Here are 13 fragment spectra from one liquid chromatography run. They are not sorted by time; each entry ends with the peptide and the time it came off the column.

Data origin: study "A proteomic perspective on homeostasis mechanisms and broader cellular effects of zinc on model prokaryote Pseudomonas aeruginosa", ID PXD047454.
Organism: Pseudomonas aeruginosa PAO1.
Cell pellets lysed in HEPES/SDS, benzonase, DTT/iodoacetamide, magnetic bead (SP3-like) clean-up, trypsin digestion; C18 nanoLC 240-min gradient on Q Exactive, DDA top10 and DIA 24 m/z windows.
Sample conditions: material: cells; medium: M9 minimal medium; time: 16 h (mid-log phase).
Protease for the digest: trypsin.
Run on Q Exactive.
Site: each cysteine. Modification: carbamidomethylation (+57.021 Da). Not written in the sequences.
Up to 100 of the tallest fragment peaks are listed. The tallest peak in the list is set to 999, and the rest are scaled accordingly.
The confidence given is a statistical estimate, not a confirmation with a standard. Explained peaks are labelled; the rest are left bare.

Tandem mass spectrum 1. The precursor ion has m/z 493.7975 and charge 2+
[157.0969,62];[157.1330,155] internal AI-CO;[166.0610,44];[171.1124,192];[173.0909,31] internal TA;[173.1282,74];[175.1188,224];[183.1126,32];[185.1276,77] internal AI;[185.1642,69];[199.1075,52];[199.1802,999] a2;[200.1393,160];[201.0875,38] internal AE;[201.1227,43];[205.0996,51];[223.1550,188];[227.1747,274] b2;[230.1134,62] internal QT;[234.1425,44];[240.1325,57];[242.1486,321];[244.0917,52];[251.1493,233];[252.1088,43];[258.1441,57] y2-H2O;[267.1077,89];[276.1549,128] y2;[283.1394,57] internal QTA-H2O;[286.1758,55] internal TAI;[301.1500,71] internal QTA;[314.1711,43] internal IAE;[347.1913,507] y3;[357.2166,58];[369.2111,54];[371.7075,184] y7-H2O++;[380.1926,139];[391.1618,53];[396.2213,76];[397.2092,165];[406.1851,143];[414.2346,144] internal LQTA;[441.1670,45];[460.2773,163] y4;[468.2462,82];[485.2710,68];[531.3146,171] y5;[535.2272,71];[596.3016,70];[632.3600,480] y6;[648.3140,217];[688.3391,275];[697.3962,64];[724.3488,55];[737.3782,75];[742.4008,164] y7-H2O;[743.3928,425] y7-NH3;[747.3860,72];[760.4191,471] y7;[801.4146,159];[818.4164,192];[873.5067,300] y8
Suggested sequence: ILQTAIAEK (firm)
Likely interfering peptide: VAAVLEACR/2 at m/z 494.77, with 171.11 is b2, 175.12 is y1, 242.15 is b3, 406.19 is y3, 535.23 is y4, 648.31 is y5, 747.39 is y6, 818.42 is y7
RT: 57.7 min

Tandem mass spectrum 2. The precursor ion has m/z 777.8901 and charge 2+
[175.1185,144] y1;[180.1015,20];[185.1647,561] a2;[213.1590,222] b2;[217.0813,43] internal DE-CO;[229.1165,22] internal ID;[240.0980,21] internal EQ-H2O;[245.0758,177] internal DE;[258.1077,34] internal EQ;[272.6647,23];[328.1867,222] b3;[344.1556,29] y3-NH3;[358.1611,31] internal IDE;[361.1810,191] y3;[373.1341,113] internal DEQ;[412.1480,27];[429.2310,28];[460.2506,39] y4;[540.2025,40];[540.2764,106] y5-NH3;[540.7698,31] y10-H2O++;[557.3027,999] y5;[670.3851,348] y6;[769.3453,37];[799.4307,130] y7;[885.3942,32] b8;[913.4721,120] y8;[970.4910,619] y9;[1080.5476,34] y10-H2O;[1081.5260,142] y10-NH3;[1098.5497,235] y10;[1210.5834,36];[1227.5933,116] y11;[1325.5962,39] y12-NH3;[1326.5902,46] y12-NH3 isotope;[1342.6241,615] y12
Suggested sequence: VIDEQGNELPVGER (firm)
RT: 77.0 min

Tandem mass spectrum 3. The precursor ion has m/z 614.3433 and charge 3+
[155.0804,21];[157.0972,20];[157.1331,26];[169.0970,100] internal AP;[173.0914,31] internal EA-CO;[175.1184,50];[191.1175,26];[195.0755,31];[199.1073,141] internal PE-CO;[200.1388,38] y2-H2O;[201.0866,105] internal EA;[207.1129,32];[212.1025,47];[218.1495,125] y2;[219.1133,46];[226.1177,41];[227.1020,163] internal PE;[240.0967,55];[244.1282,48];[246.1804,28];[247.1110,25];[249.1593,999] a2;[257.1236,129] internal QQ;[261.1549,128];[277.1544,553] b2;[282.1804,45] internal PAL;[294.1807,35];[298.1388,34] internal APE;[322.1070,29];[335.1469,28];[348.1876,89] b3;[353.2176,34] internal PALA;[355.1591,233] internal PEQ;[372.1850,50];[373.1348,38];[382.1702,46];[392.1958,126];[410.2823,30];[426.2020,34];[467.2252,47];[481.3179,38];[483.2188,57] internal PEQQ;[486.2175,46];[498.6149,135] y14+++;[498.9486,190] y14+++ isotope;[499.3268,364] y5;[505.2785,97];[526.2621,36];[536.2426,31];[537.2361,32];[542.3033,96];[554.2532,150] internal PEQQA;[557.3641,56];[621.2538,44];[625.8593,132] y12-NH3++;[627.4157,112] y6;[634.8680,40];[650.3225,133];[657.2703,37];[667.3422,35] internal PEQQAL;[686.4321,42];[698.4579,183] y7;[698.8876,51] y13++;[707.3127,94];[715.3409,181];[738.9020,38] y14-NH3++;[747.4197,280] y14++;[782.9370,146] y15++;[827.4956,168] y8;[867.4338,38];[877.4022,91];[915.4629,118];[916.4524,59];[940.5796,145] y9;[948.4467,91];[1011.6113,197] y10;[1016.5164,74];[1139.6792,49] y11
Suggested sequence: LYAPEQQALEAKPALAK (firm)
RT: 98.3 min

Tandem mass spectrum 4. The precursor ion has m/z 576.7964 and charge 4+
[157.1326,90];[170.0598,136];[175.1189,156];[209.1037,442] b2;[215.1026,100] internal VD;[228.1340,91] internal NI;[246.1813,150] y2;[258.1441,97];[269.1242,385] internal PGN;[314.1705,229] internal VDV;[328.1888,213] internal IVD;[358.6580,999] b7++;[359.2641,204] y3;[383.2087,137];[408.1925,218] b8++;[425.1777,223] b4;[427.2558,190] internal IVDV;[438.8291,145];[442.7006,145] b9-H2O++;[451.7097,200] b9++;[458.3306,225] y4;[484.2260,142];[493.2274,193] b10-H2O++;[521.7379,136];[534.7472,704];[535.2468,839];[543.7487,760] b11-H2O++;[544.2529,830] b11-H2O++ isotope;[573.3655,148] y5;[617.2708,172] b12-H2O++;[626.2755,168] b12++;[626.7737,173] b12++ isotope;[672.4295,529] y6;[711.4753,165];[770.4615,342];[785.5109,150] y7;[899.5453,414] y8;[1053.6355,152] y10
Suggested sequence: HASEPGHVSTTM(+15.99)PGNIVDVLVK (firm)
RT: 124.5 min

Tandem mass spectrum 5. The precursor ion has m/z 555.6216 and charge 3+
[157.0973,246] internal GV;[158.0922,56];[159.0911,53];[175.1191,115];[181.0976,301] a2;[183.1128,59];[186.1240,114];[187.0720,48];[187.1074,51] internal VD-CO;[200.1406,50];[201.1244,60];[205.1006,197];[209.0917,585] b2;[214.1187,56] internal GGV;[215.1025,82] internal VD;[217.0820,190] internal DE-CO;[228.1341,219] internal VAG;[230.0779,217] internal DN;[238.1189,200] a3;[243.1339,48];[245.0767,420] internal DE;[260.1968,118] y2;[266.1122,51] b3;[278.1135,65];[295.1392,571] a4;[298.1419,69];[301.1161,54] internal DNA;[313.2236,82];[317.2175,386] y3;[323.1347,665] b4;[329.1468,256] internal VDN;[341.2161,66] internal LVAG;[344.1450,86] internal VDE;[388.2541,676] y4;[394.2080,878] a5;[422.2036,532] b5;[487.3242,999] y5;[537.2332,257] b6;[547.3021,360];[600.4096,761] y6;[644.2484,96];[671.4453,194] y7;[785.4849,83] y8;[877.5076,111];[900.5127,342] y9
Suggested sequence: (-17.03)-QPGGVDEVDNALVAGIK (firm)
RT: 155.5 min

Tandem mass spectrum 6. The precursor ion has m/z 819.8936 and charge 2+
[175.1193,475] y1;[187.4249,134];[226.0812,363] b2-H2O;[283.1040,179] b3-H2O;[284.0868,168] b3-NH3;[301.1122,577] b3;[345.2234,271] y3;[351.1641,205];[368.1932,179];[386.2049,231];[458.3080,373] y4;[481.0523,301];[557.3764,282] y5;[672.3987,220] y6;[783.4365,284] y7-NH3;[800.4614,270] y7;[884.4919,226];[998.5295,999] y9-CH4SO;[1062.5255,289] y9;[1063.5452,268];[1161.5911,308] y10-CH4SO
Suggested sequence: ENGLYDM(+15.99)QDVLGLR (firm)
RT: 130.6 min

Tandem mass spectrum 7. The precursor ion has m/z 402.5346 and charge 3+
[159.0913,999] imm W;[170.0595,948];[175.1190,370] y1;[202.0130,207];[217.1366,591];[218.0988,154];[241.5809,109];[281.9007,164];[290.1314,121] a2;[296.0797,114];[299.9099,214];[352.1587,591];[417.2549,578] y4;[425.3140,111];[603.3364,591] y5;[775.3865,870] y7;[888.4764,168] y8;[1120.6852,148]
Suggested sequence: WMLGDWGGKR (firm)
RT: 130.6 min

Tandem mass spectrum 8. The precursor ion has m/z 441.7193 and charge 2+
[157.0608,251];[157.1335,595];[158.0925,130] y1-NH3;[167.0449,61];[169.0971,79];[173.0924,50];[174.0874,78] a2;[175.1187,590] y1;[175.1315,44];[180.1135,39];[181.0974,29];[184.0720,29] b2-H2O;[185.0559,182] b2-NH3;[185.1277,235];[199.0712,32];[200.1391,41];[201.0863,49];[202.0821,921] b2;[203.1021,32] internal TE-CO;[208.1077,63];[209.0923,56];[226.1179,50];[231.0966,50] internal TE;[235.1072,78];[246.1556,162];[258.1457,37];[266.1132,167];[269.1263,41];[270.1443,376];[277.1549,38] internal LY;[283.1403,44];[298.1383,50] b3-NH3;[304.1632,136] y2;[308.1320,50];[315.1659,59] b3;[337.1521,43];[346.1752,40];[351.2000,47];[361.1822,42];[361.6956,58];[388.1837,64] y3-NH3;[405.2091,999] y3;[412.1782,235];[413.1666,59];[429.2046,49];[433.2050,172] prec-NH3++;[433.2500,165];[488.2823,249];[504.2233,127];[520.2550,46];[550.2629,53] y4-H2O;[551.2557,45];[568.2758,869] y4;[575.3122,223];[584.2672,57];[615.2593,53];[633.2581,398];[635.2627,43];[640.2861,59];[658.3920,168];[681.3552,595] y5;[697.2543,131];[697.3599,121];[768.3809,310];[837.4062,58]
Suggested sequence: SNLYTER (firm)
RT: 36.0 min

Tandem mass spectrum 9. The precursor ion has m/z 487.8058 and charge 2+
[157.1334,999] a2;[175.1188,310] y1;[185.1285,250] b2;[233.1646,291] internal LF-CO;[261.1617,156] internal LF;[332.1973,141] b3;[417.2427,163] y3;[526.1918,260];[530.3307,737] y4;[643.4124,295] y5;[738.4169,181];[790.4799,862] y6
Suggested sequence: ALFLLLER (firm)
RT: 169.0 min

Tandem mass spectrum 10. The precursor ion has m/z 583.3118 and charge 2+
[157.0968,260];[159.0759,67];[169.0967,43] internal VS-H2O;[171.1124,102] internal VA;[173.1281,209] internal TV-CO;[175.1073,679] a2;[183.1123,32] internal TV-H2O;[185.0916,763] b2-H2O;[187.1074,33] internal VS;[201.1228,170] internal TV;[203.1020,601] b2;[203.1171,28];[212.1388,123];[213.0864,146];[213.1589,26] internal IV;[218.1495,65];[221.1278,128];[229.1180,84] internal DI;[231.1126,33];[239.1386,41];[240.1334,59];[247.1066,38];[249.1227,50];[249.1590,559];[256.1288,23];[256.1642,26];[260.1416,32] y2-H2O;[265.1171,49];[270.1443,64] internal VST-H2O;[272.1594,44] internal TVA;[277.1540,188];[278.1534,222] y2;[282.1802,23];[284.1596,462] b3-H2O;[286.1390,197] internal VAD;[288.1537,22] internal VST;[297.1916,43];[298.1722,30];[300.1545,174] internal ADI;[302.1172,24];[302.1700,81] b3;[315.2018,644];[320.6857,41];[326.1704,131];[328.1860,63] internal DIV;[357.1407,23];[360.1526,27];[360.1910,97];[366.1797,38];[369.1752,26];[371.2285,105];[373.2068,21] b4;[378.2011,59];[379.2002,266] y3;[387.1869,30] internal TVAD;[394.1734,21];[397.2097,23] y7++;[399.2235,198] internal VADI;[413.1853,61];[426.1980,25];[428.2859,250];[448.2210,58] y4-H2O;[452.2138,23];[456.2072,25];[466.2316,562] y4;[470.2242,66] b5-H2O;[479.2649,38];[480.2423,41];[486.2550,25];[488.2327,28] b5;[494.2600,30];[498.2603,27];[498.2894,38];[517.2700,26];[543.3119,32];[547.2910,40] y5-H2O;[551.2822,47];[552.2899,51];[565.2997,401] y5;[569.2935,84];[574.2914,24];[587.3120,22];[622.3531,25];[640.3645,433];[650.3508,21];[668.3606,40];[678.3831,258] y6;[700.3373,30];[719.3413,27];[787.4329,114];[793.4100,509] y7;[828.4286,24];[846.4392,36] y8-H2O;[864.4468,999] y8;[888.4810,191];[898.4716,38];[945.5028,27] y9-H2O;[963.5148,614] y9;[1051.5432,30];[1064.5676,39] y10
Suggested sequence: TTVADIVSTMK (firm)
RT: 130.3 min

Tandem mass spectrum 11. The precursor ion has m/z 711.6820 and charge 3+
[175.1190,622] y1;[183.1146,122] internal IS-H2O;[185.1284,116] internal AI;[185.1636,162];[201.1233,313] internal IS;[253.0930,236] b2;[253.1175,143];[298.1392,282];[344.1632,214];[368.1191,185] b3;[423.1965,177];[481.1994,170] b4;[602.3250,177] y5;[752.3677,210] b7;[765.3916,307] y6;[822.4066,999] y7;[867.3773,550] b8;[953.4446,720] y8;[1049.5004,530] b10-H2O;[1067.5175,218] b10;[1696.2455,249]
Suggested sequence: DHDLTGLDISIMGYNEAIR (firm)
RT: 173.5 min

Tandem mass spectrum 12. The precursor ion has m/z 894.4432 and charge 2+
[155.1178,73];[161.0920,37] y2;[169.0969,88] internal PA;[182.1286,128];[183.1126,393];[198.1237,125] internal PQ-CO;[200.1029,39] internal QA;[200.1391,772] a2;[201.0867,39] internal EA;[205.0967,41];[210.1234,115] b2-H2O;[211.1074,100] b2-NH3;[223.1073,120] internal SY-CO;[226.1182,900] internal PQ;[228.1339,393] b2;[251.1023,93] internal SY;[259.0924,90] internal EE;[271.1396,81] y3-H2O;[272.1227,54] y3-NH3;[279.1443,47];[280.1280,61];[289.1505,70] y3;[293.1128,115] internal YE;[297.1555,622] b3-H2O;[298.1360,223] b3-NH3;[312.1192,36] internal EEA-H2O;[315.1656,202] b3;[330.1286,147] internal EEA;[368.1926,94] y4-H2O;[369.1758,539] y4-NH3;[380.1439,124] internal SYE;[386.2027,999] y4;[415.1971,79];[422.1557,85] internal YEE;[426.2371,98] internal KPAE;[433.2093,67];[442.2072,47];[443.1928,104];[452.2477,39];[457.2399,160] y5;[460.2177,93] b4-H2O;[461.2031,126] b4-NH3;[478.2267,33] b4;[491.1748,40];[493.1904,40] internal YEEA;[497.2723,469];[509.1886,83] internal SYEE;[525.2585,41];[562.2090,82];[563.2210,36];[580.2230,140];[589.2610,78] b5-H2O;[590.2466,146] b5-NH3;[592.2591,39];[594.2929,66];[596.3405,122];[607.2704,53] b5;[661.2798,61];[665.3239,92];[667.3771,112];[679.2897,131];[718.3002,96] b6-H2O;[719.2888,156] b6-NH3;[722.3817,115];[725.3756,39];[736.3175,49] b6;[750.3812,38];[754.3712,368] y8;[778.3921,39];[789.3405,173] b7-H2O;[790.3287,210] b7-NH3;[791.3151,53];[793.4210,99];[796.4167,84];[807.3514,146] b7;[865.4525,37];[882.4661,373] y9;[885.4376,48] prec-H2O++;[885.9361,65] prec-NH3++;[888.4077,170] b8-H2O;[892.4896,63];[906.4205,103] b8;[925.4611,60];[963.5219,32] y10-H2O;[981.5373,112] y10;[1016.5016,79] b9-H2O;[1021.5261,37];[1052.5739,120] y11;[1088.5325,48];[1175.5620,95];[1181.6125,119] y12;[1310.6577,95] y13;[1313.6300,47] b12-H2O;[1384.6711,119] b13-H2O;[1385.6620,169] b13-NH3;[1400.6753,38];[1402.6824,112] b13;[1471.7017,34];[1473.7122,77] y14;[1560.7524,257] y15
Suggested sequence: QVSYEEAVKPAEAPQAA (firm)
RT: 81.5 min

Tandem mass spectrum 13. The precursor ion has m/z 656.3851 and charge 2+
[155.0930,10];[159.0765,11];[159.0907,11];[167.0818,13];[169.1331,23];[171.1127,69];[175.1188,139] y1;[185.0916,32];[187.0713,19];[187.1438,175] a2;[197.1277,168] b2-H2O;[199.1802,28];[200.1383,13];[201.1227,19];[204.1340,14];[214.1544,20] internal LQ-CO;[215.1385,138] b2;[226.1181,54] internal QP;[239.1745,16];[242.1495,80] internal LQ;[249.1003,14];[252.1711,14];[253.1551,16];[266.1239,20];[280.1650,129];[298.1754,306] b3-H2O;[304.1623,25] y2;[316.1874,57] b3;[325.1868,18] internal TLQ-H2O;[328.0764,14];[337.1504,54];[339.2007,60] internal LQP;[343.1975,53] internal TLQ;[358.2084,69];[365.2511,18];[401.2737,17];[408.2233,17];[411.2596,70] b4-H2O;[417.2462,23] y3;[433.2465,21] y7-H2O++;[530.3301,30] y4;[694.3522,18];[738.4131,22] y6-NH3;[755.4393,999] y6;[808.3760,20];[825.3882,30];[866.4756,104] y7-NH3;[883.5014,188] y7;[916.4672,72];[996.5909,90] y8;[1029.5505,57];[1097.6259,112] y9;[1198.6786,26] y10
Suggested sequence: LTTLQPQLLER (firm)
RT: 115.6 min